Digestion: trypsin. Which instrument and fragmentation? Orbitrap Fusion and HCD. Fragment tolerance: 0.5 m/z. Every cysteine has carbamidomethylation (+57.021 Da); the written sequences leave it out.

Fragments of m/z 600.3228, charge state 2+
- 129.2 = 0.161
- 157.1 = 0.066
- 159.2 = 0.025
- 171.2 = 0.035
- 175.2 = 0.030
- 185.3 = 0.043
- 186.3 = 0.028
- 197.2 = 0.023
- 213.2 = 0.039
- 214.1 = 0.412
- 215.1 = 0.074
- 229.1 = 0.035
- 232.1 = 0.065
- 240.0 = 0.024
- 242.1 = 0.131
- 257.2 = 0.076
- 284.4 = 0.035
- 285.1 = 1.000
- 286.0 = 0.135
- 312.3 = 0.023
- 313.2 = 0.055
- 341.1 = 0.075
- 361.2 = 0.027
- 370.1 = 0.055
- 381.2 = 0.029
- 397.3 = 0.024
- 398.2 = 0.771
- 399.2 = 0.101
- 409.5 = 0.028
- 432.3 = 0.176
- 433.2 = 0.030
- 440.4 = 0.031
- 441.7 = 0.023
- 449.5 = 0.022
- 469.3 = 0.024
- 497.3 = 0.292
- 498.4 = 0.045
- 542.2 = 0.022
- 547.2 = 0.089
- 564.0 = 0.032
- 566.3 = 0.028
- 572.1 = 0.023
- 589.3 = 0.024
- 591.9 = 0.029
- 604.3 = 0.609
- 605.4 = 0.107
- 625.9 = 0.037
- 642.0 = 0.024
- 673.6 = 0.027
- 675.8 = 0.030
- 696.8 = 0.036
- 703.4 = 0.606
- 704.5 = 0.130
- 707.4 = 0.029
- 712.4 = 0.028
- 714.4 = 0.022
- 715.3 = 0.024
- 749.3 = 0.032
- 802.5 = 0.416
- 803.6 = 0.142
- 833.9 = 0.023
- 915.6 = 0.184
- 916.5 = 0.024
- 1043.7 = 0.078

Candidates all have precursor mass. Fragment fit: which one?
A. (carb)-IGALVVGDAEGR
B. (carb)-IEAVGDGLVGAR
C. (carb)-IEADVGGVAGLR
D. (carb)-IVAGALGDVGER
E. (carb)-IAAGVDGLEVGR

It is A, (carb)-IGALVVGDAEGR. Series b and y, matched ions: 15 for A, 5 for B, 5 for C, 5 for D and 4 for E.

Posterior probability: 90%
Annotated peaks:
mz,ion
129.2,a1
157.1,b1
175.2,y1
214.1,b2
232.1,y2
257.2,a3
285.1,b3
361.2,y3
398.2,b4
399.2,b4 iso1
432.3,y4
433.2,y4 iso1
469.3,a5
497.3,b5
498.4,b5 iso1
547.2,y5
604.3,y6
605.4,y6 iso1
703.4,y7
704.5,y7 iso1
802.5,y8
803.6,y8 iso1
915.6,y9
916.5,y9 iso1
1043.7,y11